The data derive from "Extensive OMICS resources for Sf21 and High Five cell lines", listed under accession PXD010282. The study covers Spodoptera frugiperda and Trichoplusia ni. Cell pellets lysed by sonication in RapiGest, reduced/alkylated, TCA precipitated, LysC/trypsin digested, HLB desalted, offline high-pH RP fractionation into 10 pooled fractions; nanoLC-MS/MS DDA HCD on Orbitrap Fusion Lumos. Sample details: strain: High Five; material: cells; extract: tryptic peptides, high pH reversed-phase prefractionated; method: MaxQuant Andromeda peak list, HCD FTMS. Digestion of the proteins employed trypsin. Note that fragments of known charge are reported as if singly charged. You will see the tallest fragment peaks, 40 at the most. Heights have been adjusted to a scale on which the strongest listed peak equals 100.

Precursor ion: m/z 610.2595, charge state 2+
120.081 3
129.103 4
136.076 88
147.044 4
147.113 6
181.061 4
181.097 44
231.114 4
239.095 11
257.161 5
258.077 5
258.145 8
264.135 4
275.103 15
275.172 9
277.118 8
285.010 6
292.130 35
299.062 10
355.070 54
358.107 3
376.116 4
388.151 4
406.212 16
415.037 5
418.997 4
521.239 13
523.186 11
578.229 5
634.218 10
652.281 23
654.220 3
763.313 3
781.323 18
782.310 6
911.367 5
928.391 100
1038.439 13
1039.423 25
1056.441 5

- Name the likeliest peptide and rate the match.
  YQFEMDMQK
Confidence: confident, 99%

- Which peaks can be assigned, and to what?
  {"147.11": "y1", "275.17": "y2", "406.21": "y3", "521.24": "y4", "652.28": "y5", "781.32": "y6", "928.39": "y7", "1056.44": "y8", "292.13": "b2", "129.10": "y1-H2O", "257.16": "y2-H2O", "258.15": "y2-NH3", "763.31": "y6-H2O", "911.37": "y7-NH3", "1038.44": "y8-H2O", "1039.42": "y8-NH3", "275.10": "b2-NH3", "264.14": "a2", "277.12": "FE internal", "358.11": "EMD-H2O internal", "376.12": "EMD internal", "523.19": "FEMD internal", "120.08": "imm. F", "136.08": "imm. Y"}

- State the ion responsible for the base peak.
  What appears at m/z 928.391 is y7, namely the last 7 residues (FEMDMQK), charge 1+.

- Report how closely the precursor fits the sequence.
  Theoretical m/z 610.2597; mass error -0.4 ppm.

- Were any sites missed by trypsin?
  There are none.